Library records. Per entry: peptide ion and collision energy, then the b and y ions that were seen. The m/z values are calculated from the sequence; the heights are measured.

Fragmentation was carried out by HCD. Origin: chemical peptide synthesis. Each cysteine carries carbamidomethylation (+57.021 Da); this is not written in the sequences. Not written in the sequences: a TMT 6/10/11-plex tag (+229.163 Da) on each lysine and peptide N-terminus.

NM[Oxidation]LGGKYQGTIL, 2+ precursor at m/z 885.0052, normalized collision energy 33
245.186	46	y2
344.213	471	b1
491.249	241	b2
531.314	34	y5
538.320	115	b6++
604.333	172	b3
619.852	161	b7++
661.354	57	b4
683.881	448	b8++
694.377	23	y6
712.392	253	b9++
718.376	34	b5
762.916	999	b10++
819.458	919	b11++
1051.635	34	y7
1075.633	23	b6
1108.656	69	y8
1165.678	264	y9
1238.697	23	b7
1278.762	115	y10
1425.797	34	y11

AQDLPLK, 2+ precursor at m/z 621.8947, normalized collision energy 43
301.207	220	b1
376.276	330	y1
429.266	130	b2
489.360	60	y2
544.293	999	b3
586.413	500	y3
657.377	200	b4
699.497	160	y4
754.430	50	b5
814.524	30	y5
867.514	20	b6
942.582	20	y6

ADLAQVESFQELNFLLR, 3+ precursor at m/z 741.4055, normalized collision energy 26
175.119	250	y1
288.203	278	y2
401.287	139	y3
516.795	83	y8++
529.318	111	b3
548.355	194	y4
590.330	83	y9++
600.355	250	b4
662.398	389	y5
728.414	999	b5
747.901	55	y12++
775.482	444	y6
827.482	361	b6
904.525	472	y7
956.525	278	b7
1032.584	416	y8
1043.557	194	b8
1179.652	111	y9
1190.625	83	b9
1266.684	166	y10
1395.727	111	y11

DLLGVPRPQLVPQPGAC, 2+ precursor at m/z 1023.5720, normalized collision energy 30
179.048	60	y1
250.086	50	y2
307.107	30	y3
345.197	160	b1
404.160	999	y4
458.281	130	b2
532.218	10	y5
571.365	160	b3
628.387	120	b4
629.271	300	y6
659.906	40	b10++
709.440	140	b11++
727.455	240	b5
728.340	20	y7
757.966	40	b12++
821.996	350	b13++
870.522	20	b14++
899.033	110	b15++
934.551	220	b16++
980.609	30	b7
1318.804	20	b10
1319.689	150	y12
1417.873	210	b11
1475.779	80	y14
1588.863	30	y15
1642.984	110	b13
1701.947	20	y16

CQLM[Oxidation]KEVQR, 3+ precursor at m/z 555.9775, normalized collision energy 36
175.119	999	y1
303.178	77	y2
390.201	250	b1
402.246	384	y3
444.777	135	y5++
518.259	442	b2
531.289	77	y4
568.322	115	b5++
574.837	38	y7++
631.344	211	b3
632.843	346	b6++
638.866	58	y8++
682.378	192	b7++
746.407	230	b8++
888.546	19	y5

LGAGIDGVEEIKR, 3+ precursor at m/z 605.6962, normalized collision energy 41
175.119	539	y1
266.692	30	y2++
323.234	180	y3++
343.254	320	b1
387.755	230	y4++
400.276	210	b2
452.277	50	y5++
471.313	230	b3
501.811	30	y6++
528.334	599	b4
530.322	999	y7++
532.377	40	y2
587.835	50	y8++
641.418	170	b5
644.377	20	y9++
645.461	60	y3
672.888	80	y10++
708.406	50	y11++
736.917	260	y12++
756.445	480	b6
774.503	80	y4
813.467	380	b7
820.985	100	b12++
912.535	80	b8
1002.615	20	y6
1041.578	60	b9
1059.636	150	y7
1170.620	70	b10
1174.663	110	y8
1283.704	20	b11
1287.747	20	y9
1344.768	40	y10
1415.806	10	y11
1472.827	30	y12

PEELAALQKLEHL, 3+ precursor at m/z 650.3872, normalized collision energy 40
132.102	50	y1
269.161	879	y2
398.203	100	y3
456.266	220	b2
555.348	30	y7++
585.308	819	b3
698.392	759	b4
719.937	709	b9++
769.429	949	b5
776.479	310	b10++
840.466	999	b6
841.000	420	b11++
868.545	110	y5
953.551	190	b7
996.604	80	y6
1081.609	80	b8
1109.688	50	y7
1180.725	50	y8
1251.762	30	y9

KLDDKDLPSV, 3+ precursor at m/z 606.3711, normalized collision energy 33
205.118	87	y2
294.218	87	b1++
302.171	782	y3
350.760	87	b2++
408.273	739	b3++
415.255	174	y4
465.787	652	b4++
644.416	43	b5++
701.929	999	b6++
758.471	695	b7++
887.540	130	y6
1002.567	130	y7

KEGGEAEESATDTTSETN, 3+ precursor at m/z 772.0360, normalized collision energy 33
133.061	190	y1
234.108	300	y2
358.739	50	b2++
480.282	60	b5++
515.800	70	b6++
580.322	200	b7++
644.843	400	b8++
688.359	330	b9++
723.877	500	b10++
774.401	270	b11++
831.915	999	b12++
882.439	260	b13++
932.962	130	b14++
976.478	60	b15++
1041.000	140	b16++

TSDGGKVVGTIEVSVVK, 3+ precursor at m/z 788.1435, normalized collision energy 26
331.218	128	b1
376.276	692	y1
418.250	26	b2
475.344	410	y2
502.792	179	b6++
533.277	487	b3
552.327	333	b7++
574.413	179	y3
590.298	26	b4
601.861	410	b8++
630.372	179	b9++
661.445	563	y4
680.895	461	b10++
737.438	307	b11++
801.959	845	b12++
851.493	359	b13++
889.556	333	y6
895.009	307	b14++
915.577	410	y14++
944.543	154	b15++
973.090	51	y15++
994.077	128	b16++
1002.640	128	y7
1004.578	51	b6
1016.606	154	y16++
1103.646	999	b7
1160.709	282	y9
1202.714	51	b8
1259.777	154	y10
1358.846	51	y11